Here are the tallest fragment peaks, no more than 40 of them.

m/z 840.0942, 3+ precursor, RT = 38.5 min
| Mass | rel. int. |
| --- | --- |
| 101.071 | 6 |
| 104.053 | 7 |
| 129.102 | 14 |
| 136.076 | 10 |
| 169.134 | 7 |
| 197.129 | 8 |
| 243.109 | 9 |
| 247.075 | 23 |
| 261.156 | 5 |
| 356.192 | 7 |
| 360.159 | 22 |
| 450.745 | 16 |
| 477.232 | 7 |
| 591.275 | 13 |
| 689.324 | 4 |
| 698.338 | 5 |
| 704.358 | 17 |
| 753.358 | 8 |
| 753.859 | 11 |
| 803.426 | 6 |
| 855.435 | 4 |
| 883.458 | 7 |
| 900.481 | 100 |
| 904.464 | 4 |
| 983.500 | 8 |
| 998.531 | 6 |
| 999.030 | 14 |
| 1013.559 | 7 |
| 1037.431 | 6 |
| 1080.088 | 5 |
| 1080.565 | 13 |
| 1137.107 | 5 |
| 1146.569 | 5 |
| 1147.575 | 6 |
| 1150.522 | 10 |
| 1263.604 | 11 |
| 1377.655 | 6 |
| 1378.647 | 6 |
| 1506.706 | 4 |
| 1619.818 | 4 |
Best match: MDLYGDGREIINQLPVINSENK (firm, 99%)
Modifications: none | Elemental formula: C108H176N30O37S | Error: +2.9 ppm | Explained intensity: 85% | Bonds covered: 14 of 21 | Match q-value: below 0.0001 | Source protein: Conserved hypothetical archaeal protein with 2 CBS domains (MMP0407, Q6M064) | Location: 98-119 | Precursor neutral mass: 2517.261 Da | Residues the ladder does not order: M1-D2, G5-E9, S19-E20, N21-K22
Explained peaks:
900.481  y(8)
247.075  b(2)
360.159  b(3)
704.358  y(6)
450.745  y(8)^2
999.030  y(18)^2 M+1
129.102  y(1)-H2O
591.275  y(5)
753.859  b(13)^2 M+1
1263.604  b(11)
136.076  Imm-Y
1150.522  b(10)
243.109  int(NQ)
753.358  b(13)^2
197.129  int(PV)
1013.559  y(9)
104.053  Imm-M
477.232  y(4)
883.458  y(8)-NH3
169.134  int(PV-CO)
356.192  int(INQ)
998.531  y(18)^2
1378.647  b(12) M+1
803.426  y(7)
101.071  Imm-Q
1377.655  b(12)
1037.431  b(9)
261.156  y(2)
689.324  b(12)^2

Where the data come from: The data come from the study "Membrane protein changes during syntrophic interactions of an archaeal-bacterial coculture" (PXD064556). The study covers Nitratidesulfovibrio vulgaris str. Hildenborough and Methanococcus maripaludis S2. Experimental condition: treatment: monoculture; material: whole cells; medium: CCMA medium, anaerobic, 37 °C; time: stationary phase. Peptides were produced with trypsin as the protease. Spectra were acquired by HCD fragmentation; the instrument was Orbitrap Exploris 480.